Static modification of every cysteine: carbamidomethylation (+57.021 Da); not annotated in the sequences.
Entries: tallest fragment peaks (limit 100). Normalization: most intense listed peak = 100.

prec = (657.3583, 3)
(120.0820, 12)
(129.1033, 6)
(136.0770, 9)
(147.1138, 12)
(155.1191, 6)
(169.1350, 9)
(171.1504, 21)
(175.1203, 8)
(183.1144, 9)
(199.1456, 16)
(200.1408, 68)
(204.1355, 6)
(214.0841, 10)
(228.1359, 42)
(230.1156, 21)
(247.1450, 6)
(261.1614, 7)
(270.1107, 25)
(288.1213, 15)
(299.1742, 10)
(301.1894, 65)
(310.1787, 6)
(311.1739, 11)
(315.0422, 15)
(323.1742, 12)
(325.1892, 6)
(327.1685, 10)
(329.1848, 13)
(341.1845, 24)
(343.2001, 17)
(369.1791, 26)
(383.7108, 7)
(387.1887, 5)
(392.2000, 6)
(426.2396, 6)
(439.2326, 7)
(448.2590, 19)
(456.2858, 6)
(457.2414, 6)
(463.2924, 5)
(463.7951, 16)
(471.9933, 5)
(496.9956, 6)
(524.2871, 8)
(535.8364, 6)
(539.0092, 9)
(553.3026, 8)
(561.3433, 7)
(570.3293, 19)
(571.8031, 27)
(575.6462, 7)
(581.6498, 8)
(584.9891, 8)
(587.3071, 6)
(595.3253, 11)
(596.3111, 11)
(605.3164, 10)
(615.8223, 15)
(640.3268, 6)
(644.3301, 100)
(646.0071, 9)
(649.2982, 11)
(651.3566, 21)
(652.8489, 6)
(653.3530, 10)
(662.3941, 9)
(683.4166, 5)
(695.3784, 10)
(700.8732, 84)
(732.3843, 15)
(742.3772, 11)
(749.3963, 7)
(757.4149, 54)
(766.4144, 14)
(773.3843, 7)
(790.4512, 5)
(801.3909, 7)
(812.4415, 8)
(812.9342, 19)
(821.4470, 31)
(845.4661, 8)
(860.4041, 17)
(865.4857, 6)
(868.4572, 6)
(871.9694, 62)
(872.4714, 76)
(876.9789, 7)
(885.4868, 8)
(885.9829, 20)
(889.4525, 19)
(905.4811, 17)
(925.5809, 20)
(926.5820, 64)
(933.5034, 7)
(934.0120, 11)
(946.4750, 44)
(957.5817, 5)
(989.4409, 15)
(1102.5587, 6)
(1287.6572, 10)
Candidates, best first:
#1 NLTQLIGGAQELHAYSVR	99%
Mods: none
Molecular formula: C86H140N26O27
Theoretical neutral mass: 1969.0381 Da
Error: +7.6 ppm
Intensity explained: 52%
Bond coverage: 12 of 17
Protein: AP-1 complex subunit gamma-like 2 (AP1G2, O75843)
Position in protein: 441-458
Ion assignments:
y1 175.1203
y4 524.2871
y5 595.3253
y6 732.3843
y7 845.4661
y10++ 587.3071
y11++ 615.8223
y12 1287.6572
y12++ 644.3301
y13++ 700.8732
y14++ 757.4149
y15++ 821.4470
y16++ 871.9694
y16+++ 581.6498
b2 228.1359
b3 329.1848
b4 457.2414
b5 570.3293
b6 683.4166
y15-H2O++ 812.4415
y15-NH3++ 812.9342
b3-H2O 311.1739
b4-H2O 439.2326
b5-NH3 553.3026
a2 200.1408
a3 301.1894
prec-H2O+++ 651.3566
TQ internal 230.1156
IGGA internal 299.1742
LTQ-H2O internal 325.1892
LTQ internal 343.2001
LTQL internal 456.2858
immonium Y 136.0770
y16++ iso1 872.4714

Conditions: This sample is of Homo sapiens origin. Peptides were fragmented with HCD.